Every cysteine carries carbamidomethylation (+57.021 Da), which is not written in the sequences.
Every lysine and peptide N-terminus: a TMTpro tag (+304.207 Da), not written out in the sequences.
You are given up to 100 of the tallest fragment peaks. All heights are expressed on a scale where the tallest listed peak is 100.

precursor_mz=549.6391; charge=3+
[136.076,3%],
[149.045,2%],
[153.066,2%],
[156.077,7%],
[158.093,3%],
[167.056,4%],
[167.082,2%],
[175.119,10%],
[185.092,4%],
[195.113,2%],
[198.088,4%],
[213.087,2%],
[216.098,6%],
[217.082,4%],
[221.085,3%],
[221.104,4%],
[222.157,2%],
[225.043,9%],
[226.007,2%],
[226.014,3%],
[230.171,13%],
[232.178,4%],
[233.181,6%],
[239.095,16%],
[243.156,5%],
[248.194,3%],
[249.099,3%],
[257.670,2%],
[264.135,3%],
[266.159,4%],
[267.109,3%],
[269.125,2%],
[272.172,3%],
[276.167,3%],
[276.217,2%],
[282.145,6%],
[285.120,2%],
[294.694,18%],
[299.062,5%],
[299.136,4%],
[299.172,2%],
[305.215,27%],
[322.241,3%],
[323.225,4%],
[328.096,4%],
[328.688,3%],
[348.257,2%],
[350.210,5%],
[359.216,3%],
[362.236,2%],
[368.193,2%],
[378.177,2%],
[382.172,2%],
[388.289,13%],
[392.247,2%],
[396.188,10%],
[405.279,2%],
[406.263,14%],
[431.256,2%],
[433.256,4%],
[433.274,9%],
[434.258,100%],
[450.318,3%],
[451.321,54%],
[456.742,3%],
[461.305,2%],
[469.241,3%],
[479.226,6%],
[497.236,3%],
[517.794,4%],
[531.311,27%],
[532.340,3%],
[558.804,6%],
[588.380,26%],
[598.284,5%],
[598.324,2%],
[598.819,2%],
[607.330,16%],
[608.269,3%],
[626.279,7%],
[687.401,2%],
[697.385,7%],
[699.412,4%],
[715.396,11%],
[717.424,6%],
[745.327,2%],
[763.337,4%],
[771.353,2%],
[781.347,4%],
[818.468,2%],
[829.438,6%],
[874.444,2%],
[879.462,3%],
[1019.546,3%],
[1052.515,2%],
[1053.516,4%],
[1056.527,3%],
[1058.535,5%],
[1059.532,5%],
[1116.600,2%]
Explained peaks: 434.26 = b1; 451.32 = y1; 305.22 = intact tag; 531.31 = b2; 588.38 = y2; 294.69 = y2++; 607.33 = y8++; 406.26 = a1; 715.40 = b4; 396.19 = PPSN internal; 697.39 = b4-H2O; 626.28 = PPSNTE internal; 558.80 = y7++; 829.44 = b5; 216.10 = NT internal; 717.42 = y3; 282.15 = PPS internal; 1059.53 = b7; 350.21 = y3-H2O++; 198.09 = NT-H2O internal; 185.09 = PS internal; 299.14 = PSN internal; 699.41 = y3-H2O; 359.22 = y3++; 249.10 = EH-H2O internal; 1019.55 = y6; 497.24 = PPSNT internal; 267.11 = EH internal; 264.14 = PPS-H2O internal; 818.47 = y4; 598.32 = y8-H2O++; 167.08 = PS-H2O internal; 598.82 = y8-NH3++; 195.11 = PP internal; 1116.60 = y7; 687.40 = a4
Possible peptides:
  EPPSNTEHK [almost certain]
PTMs: only the fixed ones
Formula: C59[13C]14H117N15[15N]4O23
Matched intensity: 61%
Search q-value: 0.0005
Protein: ABC-type oligopeptide transporter ABCB9 (Abcb9, Q9QYJ4)
Residues: 753-761
Organism: Rattus norvegicus
Precursor neutral mass: 1645.895 Da

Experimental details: The biological source of the sample is Rattus norvegicus. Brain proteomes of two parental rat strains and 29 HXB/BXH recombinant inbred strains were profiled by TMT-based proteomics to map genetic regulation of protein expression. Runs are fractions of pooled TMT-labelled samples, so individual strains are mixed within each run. Experimental condition: material: whole brain. Protease: trypsin. Instrument: Orbitrap Fusion (fragmentation by HCD).